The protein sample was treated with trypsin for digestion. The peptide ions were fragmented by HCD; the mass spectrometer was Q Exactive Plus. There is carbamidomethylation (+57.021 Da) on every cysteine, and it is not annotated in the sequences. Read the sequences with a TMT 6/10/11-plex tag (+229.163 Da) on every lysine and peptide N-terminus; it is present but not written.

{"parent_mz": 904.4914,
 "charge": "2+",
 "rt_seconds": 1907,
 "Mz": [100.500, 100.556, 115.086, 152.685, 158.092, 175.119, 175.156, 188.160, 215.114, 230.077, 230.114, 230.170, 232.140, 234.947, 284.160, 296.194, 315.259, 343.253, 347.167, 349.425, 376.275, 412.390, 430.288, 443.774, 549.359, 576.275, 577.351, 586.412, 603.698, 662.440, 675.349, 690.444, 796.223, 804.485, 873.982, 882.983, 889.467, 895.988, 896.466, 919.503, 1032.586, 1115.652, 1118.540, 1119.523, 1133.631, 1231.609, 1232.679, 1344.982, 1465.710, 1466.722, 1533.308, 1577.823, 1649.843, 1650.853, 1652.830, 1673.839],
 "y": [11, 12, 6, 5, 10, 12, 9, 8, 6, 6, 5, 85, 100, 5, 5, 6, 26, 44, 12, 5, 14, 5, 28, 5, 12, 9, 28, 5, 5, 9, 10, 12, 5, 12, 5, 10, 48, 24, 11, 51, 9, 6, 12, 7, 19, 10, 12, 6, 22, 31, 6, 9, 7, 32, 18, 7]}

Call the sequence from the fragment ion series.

Since the precursor at m/z 904.4914 has charge 2+, its neutral mass is 1806.968 Da.

Beginning at water plus a proton (19.018), read the y ions from the C-terminus:
y1 175.119: +156.101 = R
y2 232.140: +57.021 = G
y3 347.167: +115.027 = D
y5 576.275: +229.108 = a gap that fits Q + T (order open)
y6 675.349: +99.074 = V
y8 889.467: +214.118 = a gap that fits L/I + T (order open)
y10 1118.540: +229.073 = a gap that fits D + N (order open)
y11 1231.609: +113.069 = L/I
y13 1465.710: +234.101 = a gap that fits A + Y, or F + S, or H + P (order open)
From the last y ion to the whole peptide (MH+): 342.27 = L/I with the terminal +229.16

b series read N-terminus first; origin at a proton (1.007):
b1 343.253: +342.246 = L/I with the terminal +229.16
b2 430.288: +87.035 = S
b3 577.351: +147.063 = F
b4 690.444: +113.093 = L/I
b5 804.485: +114.041 = N
b6 919.503: +115.018 = D
b7 1032.586: +113.083 = L/I
b8 1133.631: +101.045 = T

What the steps support is LSFLNDLTV[gap 229.108]DGR; they leave the rest open. Each L may be isoleucine.

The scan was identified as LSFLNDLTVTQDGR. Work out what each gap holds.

TQ accounts for the 229.108 gap (calc. 229.106).
Whole peptide: calculated 1806.968 Da, measured 1806.968.

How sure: 99%
Matched peaks: y2 = 232.14, cleaved tag = 230.17, b6 = 919.50, y8 = 889.47, b1 = 343.25, y13 isotope = 1466.72, b3 = 577.35, b2 = 430.29, a1 = 315.26, precursor-NH3 2+ = 895.99, y13 = 1465.71, b8 = 1133.63, a3 = 549.36, y1 = 175.12, y10 = 1118.54, y3 = 347.17, b5 = 804.49, b4 = 690.44, y11 = 1231.61, y6 = 675.35, y1-NH3 = 158.09, y5 = 576.28, b7 = 1032.59, a4 = 662.44, internal-ND = 230.08, y2-NH3 = 215.11, internal-TQ = 230.11